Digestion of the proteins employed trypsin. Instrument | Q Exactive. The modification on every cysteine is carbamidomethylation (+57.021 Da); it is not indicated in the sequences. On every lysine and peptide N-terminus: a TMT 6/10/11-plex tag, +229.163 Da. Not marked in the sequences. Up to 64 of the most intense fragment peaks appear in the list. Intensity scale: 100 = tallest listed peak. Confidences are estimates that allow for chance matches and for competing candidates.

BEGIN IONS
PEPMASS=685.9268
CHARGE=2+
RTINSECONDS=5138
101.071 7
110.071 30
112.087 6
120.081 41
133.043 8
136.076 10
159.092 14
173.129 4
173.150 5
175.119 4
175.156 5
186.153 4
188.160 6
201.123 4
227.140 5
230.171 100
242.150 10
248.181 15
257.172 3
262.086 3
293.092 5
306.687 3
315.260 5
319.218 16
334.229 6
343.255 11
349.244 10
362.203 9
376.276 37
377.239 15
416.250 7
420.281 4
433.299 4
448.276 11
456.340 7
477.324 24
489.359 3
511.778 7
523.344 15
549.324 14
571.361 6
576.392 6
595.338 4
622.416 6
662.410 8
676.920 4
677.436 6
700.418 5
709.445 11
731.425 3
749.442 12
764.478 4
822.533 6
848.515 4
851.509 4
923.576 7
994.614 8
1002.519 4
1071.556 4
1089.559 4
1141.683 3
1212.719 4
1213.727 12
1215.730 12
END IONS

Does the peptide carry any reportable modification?
No reportable modification.

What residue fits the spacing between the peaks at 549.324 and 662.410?
Taking the difference yields 113.086, in agreement with leucine or isoleucine (L/I), residue mass 113.084.

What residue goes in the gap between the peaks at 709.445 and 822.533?
Between the peaks lies a gap of 113.088, matching leucine or isoleucine (L/I), for which the residue mass is 113.084.

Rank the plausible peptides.
- FATLSVFK, very strong, 99%

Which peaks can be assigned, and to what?
y1	376.276
y2	523.344
y3	622.416
y4	709.445
y5	822.533
y6	923.576
y7	994.614
b1	377.239
b2	448.276
b3	549.324
b4	662.410
b5	749.442
b6	848.515
b5-H2O	731.425
a1	349.244
a2	420.281
p-H2O^2+	676.920
imm(F)	120.081
whole tag	230.171